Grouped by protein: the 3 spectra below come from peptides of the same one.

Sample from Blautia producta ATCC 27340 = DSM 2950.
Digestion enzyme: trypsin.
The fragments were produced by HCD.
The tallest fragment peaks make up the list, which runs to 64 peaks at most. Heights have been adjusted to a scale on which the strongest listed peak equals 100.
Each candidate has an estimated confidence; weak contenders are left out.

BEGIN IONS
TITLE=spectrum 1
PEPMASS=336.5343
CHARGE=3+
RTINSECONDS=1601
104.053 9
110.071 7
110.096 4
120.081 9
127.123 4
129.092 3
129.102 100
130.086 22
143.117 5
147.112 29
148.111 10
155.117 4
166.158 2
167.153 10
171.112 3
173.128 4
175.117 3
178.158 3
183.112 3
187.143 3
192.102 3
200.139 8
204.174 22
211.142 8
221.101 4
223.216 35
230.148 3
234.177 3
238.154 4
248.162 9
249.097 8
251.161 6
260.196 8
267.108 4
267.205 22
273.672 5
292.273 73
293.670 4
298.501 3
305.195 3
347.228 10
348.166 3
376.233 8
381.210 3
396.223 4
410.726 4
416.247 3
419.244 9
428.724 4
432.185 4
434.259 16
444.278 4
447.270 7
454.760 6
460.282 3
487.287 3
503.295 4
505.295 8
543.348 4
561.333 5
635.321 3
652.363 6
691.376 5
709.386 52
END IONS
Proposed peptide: VAKGFASSIK
Estimated probability: 0.99
Peak identities: y1 (147.112) | y2 (260.196) | y3 (347.228) | y4 (434.259) | y5 (505.295) | y6 (652.363) | y7 (709.386) | y8^2+ (419.244) | y9^2+ (454.760) | b2 (171.112) | b5 (503.295) | y1-H2O (129.102) | y1-NH3 (130.086) | y4-H2O (416.247) | y5-H2O (487.287) | y7-H2O (691.376) | y8-NH3^2+ (410.726) | a2 (143.117) | imm F (120.081)

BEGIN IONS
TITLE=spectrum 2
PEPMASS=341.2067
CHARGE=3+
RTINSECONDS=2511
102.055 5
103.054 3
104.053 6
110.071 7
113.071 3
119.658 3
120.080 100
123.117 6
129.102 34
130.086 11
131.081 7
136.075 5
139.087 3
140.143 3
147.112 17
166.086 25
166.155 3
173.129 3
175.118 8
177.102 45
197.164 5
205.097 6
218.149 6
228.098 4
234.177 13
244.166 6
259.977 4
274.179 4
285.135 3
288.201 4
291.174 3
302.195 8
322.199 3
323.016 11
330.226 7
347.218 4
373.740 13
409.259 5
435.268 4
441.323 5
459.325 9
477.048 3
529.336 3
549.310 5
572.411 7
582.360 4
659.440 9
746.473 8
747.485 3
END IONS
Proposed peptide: GFASSIKLAK
Estimated probability: 0.99
Peak identities: y1 (147.112) | y2 (218.149) | y4 (459.325) | y5 (572.411) | y6 (659.440) | y6^2+ (330.226) | y7 (746.473) | y7^2+ (373.740) | y8^2+ (409.259) | y9^3+ (322.199) | b2 (205.097) | y1-H2O (129.102) | y1-NH3 (130.086) | a2 (177.102) | imm F (120.080)

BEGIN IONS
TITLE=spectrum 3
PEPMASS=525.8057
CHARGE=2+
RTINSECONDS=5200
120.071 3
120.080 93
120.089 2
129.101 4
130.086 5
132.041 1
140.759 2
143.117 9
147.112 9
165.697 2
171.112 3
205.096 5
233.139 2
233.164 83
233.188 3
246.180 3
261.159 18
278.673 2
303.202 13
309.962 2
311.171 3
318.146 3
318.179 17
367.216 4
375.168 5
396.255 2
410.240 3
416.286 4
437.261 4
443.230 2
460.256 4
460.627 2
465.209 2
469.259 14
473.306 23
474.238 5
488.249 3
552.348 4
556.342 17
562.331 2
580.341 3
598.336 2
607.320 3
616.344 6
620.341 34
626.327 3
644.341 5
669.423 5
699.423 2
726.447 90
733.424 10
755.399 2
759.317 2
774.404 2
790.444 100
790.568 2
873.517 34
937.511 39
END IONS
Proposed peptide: IFGIM(ox)GLGVK
Estimated probability: 0.99
Peak identities: y1 (147.112) | y2 (246.180) | y3 (303.202) | y4 (416.286) | y5 (473.306) | y6 (620.341) | y7 (733.424) | y7^2+ (367.216) | y8 (790.444) | y9 (937.511) | y9^2+ (469.259) | b2 (261.159) | b3 (318.179) | y1-H2O (129.101) | y1-NH3 (130.086) | y6-CH4SO (556.342) | y7-CH4SO (669.423) | y8-CH4SO (726.447) | y9-CH4SO (873.517) | y9-CH4SO^2+ (437.261) | a2 (233.164) | int(GI-CO) (143.117) | int(GI) (171.112) | int(FG) (205.096) | int(GIM(ox)) (318.146) | int(GIM(ox)G) (375.168) | imm F (120.080)

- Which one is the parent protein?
  HPr family phosphocarrier protein (GXM18_13170, A0ABX6J8F5).

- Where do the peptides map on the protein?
  VAKGFASSIK (25-34), GFASSIKLAK (28-37), IFGIMGLGVK (47-56).

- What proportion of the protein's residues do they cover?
  In residues: 23 of 85, or 27%.